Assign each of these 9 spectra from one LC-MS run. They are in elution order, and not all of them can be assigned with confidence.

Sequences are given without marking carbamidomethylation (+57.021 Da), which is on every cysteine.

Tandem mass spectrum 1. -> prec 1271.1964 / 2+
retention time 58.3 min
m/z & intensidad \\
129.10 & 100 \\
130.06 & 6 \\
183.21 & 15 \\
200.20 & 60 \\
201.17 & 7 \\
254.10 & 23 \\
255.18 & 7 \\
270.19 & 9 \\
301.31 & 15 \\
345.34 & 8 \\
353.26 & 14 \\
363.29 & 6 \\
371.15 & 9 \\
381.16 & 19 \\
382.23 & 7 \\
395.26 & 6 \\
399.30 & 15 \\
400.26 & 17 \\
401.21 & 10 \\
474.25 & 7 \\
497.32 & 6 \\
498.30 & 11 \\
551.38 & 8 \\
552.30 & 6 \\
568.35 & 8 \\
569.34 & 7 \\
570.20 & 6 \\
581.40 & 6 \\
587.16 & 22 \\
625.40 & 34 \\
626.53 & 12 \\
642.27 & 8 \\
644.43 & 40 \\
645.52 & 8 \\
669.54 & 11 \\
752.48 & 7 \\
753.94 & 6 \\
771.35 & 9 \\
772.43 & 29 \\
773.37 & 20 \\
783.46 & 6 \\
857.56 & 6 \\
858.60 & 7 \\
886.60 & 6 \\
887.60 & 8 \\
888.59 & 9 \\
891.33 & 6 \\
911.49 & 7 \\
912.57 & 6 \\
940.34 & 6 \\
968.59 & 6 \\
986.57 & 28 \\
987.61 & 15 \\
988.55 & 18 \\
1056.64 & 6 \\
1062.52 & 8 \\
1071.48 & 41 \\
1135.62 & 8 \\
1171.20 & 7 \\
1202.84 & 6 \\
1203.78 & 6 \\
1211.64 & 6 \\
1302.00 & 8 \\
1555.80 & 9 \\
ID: VTAKPATTSEPGVVTLTDKPSDVVK picked at isotope +1
Confidence: 0.99
Matched intensity: 49%
Identified fragments:
y(3) 345.34
y(6) 644.43
y(7) 772.43
y(8) 887.60
y(9) 988.55
y(11) 1202.84
y(21)(2+) 1071.48
b(2) 201.17
b(4) 400.26
b(5) 497.32
b(6) 568.35
b(7) 669.54
b(9) 857.56
b(10) 986.57
y(1)-H2O 129.10
b(2)-H2O 183.21
b(3)-H2O 254.10
b(6)-NH3 551.38
b(8)-H2O 752.48
b(10)-H2O 968.59
a(13) 1211.64
y(6) 13C 645.52
b(10) 13C 987.61

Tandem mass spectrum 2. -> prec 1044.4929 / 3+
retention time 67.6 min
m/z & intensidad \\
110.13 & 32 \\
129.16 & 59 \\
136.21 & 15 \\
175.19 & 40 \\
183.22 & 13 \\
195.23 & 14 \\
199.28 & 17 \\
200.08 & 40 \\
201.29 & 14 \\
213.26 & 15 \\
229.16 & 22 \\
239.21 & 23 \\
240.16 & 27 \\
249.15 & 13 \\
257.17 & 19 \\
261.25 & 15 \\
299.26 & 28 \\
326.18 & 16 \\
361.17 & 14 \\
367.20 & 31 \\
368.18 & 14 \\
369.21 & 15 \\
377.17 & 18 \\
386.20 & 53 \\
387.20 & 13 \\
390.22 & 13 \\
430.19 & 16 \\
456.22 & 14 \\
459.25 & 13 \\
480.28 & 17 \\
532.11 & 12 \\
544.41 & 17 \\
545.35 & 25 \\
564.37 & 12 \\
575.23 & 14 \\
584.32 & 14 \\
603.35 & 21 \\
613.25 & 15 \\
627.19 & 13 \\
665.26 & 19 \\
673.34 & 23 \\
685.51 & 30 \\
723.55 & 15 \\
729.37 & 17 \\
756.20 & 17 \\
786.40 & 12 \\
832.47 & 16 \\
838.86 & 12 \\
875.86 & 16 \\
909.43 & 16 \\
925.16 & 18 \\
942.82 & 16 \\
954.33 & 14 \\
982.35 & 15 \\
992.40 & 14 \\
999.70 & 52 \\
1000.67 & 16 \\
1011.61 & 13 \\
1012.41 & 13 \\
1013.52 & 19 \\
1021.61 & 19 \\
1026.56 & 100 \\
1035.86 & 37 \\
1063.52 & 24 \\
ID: KQEPYENVTLDVEEQHQ(deam)GSVM(ox)QALGER
Confidence: 0.45
Other contenders: KQEPYENVTLDVEEQHQGSVM(ox)QALGER picked at isotope +1 (prob. 0.20); KQEPYENVTLDVEEQ(deam)HQGSVM(ox)QALGER (prob. 0.15); KQEPYEN(deam)VTLDVEEQHQGSVM(ox)QALGER (prob. 0.10); something else (prob. 0.10)
Identified fragments under the best match:
y(1) 175.19
y(3) 361.17
y(5) 545.35
y(6) 673.34
y(10) 1063.52
y(13)(2+) 729.37
b(2) 257.17
b(2)(2+) 129.16
b(3) 386.20
y(4)-H2O 456.22
b(2)-NH3 240.16
b(3)-NH3 369.21
a(2) 229.16
immonium H 110.13
immonium Y 136.21
b(3) 13C 387.20

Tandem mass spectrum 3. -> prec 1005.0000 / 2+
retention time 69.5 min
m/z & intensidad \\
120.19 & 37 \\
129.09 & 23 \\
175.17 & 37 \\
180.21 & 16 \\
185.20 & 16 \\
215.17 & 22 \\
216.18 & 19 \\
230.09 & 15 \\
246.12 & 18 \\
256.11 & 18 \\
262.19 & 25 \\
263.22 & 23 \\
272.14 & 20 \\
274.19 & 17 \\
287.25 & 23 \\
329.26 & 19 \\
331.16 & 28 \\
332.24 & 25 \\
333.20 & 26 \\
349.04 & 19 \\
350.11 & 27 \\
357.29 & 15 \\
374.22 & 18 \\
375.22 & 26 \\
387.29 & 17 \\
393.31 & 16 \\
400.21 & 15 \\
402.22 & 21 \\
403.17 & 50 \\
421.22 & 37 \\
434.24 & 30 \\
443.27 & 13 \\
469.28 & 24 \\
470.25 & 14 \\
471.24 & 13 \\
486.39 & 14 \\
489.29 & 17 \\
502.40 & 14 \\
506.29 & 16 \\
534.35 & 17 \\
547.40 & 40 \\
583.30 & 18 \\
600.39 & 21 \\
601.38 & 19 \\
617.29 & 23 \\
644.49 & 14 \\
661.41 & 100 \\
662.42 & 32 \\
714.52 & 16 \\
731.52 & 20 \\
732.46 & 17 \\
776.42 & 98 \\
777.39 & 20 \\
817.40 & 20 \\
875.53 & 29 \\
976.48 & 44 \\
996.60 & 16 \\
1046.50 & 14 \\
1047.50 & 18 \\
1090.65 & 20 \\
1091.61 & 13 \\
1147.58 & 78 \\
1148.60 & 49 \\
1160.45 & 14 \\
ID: FDSAITNLGNTVTNLN(deam)SAR
Confidence: 0.55
Other contenders: FDSAITNLGNTVTN(deam)LNSAR (prob. 0.40)
Identified fragments under the best match:
y(1) 175.17
y(2) 246.12
y(3) 333.20
y(7) 776.42
y(8) 875.53
y(9) 976.48
y(10) 1090.65
y(11) 1147.58
b(3) 350.11
b(4) 421.22
b(5) 534.35
b(4)-H2O 403.17
b(6)-H2O 617.29
a(5) 506.29
y(7) 13C 777.39
y(10) 13C 1091.61
y(11) 13C 1148.60

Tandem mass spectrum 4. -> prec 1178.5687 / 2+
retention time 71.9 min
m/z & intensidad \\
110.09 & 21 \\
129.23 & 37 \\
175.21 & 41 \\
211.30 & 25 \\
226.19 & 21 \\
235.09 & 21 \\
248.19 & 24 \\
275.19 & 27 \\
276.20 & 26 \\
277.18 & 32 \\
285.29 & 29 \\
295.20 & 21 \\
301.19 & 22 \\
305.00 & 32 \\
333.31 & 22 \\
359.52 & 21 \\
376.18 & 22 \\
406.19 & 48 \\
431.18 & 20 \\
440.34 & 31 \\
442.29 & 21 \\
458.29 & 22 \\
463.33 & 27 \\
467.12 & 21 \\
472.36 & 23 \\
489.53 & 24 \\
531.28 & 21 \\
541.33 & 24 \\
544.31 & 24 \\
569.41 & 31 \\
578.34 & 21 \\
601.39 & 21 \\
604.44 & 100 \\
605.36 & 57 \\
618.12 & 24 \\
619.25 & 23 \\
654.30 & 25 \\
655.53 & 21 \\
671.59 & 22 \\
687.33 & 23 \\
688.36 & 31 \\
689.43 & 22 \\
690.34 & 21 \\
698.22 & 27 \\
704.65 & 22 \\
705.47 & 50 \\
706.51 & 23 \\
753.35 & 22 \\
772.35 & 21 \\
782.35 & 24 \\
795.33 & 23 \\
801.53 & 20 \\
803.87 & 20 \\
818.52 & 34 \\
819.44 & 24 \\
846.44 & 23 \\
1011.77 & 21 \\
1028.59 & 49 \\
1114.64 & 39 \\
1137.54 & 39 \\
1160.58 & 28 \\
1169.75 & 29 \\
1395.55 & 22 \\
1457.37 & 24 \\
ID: QFFM(ox)EYVHDNPIITPTTSAK picked at isotope +1
Confidence: 0.50
Other contenders: QFFM(ox)EYVHDN(deam)PIITPTTSAK (prob. 0.35); something else (prob. 0.15)
Identified fragments under the best match:
y(3) 305.00
y(4) 406.19
y(6) 604.44
y(7) 705.47
y(8) 818.52
y(10) 1028.59
y(13)(2+) 698.22
y(1)-H2O 129.23
y(7)-H2O 687.33
y(7)-NH3 688.36
y(8)-NH3 801.53
a(2) 248.19
immonium H 110.09
y(7) 13C 706.51

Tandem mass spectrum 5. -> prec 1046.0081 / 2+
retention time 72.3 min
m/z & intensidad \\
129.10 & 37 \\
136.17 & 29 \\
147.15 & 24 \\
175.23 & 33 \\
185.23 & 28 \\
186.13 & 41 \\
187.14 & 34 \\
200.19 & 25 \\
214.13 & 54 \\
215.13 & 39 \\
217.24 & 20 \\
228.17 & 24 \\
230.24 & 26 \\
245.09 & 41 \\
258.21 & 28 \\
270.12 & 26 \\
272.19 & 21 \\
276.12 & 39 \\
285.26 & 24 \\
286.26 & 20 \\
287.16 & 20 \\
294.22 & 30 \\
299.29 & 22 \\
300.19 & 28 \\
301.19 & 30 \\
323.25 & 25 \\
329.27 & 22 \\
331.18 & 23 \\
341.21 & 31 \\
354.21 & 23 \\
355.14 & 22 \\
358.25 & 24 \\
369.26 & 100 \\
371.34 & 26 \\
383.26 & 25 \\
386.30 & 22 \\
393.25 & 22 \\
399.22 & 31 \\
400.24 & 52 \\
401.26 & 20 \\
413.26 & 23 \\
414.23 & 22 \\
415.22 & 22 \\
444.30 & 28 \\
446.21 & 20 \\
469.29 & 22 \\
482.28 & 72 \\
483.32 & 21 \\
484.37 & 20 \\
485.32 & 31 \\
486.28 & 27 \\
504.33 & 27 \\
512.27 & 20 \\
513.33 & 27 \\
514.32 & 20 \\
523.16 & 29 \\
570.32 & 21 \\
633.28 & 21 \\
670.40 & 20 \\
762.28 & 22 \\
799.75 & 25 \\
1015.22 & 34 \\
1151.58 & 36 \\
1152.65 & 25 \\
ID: VN(deam)ANIGNSAVTSSIEEEVEK
Confidence: 0.50
Other contenders: VNAN(deam)IGNSAVTSSIEEEVEK (prob. 0.40)
Identified fragments under the best match:
y(1) 147.15
y(2) 276.12
y(4) 504.33
y(5) 633.28
y(6) 762.28
b(4) 400.24
b(5) 513.33
b(6) 570.32
y(1)-H2O 129.10
y(3)-NH3 358.25
b(4)-NH3 383.26
a(5) 485.32
a(3) or y(2)-H2O 258.21

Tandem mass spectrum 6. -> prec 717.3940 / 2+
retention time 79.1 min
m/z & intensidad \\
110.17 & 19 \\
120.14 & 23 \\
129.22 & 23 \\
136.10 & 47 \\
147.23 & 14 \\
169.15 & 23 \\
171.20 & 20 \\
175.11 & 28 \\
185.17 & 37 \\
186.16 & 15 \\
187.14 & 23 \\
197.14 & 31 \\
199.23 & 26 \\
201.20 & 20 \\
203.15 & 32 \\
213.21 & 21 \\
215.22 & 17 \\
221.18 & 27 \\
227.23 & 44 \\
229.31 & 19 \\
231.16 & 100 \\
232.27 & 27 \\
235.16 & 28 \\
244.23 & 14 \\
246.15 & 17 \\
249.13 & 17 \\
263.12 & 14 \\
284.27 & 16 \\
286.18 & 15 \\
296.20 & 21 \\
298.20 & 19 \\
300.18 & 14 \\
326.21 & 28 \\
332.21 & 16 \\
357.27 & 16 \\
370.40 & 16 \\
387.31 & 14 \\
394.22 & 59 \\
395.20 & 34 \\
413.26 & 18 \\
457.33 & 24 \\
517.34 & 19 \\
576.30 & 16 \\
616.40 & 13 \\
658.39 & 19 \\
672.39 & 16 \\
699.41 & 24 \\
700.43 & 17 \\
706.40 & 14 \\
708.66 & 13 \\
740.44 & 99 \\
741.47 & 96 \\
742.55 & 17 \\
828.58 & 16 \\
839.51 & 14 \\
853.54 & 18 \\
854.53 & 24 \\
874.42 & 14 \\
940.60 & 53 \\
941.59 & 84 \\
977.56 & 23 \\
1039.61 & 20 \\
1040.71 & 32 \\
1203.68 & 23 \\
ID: TEYVSLPNLLAGR picked at isotope +1
Confidence: 0.99
Matched intensity: 29%
Identified fragments:
y(1) 175.11
y(7) 740.44
y(8) 853.54
y(9) 940.60
y(10) 1039.61
b(2) 231.16
b(3) 394.22
y(3)-NH3 286.18
b(2)-H2O 213.21
a(2) 203.15
immonium Y 136.10

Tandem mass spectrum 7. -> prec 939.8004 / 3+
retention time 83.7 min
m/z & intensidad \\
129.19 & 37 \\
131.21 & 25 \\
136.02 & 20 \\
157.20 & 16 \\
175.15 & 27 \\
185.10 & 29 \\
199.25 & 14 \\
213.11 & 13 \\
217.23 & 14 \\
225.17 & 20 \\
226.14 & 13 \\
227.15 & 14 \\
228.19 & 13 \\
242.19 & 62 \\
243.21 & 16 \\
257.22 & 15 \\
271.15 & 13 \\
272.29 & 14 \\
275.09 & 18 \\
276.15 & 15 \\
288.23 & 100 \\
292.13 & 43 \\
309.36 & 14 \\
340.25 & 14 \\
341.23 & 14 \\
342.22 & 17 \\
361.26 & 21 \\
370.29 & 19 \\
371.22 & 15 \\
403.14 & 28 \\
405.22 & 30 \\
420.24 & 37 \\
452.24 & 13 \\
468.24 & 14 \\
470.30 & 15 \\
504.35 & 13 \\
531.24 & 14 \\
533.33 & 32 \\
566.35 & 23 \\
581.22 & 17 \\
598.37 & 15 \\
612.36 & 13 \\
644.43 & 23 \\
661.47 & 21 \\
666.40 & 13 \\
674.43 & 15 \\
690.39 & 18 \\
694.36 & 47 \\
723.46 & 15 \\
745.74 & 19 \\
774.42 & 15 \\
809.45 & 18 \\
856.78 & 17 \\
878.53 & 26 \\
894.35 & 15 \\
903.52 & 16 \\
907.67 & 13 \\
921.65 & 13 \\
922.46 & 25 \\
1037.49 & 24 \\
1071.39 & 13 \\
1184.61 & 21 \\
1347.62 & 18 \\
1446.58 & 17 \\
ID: LQM(diox)QQLQQNNIVYFDLDKYDIR
Confidence: 0.90
Matched intensity: 43%
Identified fragments:
y(1) 175.15
y(2) 288.23
y(3) 403.14
y(4) 566.35
y(5) 694.36
y(6) 809.45
y(7) 922.46
y(8) 1037.49
y(9) 1184.61
y(10) 1347.62
y(10)(2+) 674.43
y(14)(2+) 894.35
b(2) 242.19
b(3) 405.22
b(4) 533.33
b(5) 661.47
b(6) 774.42
y(1)-H2O 157.20
b(2)-NH3 225.17
immonium Y 136.02

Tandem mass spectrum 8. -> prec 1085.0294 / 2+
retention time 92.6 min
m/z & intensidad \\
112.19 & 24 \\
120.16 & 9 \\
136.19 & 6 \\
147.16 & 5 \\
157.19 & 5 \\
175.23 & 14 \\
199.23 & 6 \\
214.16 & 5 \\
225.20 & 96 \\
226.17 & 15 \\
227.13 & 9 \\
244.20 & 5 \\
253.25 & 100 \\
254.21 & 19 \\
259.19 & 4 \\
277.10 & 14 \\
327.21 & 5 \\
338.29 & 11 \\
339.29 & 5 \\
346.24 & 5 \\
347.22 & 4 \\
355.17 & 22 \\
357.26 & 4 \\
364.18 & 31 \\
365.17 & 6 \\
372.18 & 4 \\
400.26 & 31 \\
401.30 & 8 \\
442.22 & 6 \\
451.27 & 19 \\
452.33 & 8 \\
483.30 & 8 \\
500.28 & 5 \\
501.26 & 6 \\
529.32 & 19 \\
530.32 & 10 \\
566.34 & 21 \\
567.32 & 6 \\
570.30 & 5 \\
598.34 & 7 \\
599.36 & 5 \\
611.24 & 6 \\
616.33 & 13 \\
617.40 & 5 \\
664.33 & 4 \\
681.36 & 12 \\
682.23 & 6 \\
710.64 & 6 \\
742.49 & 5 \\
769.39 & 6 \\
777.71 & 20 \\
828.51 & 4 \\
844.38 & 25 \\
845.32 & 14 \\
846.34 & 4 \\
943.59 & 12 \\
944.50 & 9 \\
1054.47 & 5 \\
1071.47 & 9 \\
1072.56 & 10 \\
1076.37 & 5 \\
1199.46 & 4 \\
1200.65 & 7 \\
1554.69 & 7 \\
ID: (+26)-LLFESPEQQQVYDDIYR
Confidence: 0.90
Matched intensity: 64%
Identified fragments:
y(1) 175.23
y(2) 338.29
y(3) 451.27
y(4) 566.34
y(5) 681.36
y(6) 844.38
y(7) 943.59
y(8) 1071.47
y(9) 1199.46
y(12)(2+) 777.71
b(2) 253.25
b(3) 400.26
b(4) 529.32
b(5) 616.33
y(1)-H2O 157.19
y(8)-NH3 1054.47
b(5)-H2O 598.34
a(1) 112.19
a(2) 225.20
a(3) 372.18
a(4) 501.26
immonium F 120.16
immonium Y 136.19
b(3) 13C 401.30
y(4) 13C 567.32
b(5) 13C 617.40
y(5) 13C 682.23
y(6) 13C 845.32

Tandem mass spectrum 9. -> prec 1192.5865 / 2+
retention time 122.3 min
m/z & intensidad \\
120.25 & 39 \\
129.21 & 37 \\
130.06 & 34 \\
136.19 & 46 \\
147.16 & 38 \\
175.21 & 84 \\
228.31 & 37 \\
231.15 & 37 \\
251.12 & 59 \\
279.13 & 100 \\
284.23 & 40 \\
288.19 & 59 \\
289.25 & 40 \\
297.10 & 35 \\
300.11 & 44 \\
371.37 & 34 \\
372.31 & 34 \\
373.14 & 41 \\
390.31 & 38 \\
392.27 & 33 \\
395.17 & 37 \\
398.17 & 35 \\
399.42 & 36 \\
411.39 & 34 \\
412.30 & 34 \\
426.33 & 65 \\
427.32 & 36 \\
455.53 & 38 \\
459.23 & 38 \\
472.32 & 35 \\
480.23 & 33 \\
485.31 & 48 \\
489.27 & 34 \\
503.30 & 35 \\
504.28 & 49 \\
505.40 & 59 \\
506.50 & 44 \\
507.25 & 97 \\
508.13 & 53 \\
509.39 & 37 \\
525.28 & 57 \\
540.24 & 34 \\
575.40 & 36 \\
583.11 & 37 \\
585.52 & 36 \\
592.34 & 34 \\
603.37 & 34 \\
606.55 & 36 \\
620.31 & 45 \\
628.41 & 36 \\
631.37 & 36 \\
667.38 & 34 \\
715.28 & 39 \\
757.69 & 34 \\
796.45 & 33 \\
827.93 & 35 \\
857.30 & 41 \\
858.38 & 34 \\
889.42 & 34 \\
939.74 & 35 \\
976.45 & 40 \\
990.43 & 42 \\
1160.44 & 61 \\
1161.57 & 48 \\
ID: DYIDILDGAMDGLTSNIASEIR picked at isotope +2
Confidence: 0.99
Matched intensity: 27%
Identified fragments:
y(1) 175.21
y(2) 288.19
y(4) 504.28
y(5) 575.40
y(8) 889.42
y(9) 990.43
b(2) 279.13
b(3) 392.27
b(4) 507.25
b(5) 620.31
b(9) 976.45
a(2) 251.12
immonium Y 136.19

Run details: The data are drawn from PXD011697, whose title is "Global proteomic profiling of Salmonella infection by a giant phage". Taxonomy: Salmonella phage SPN3US. Recorded for this sample: material: cells; medium: M9CA medium with glucose. Proteins were proteolysed with trypsin. The instrument used was Orbitrap Fusion Lumos. Fragment m/z values are accurate only to about 0.5.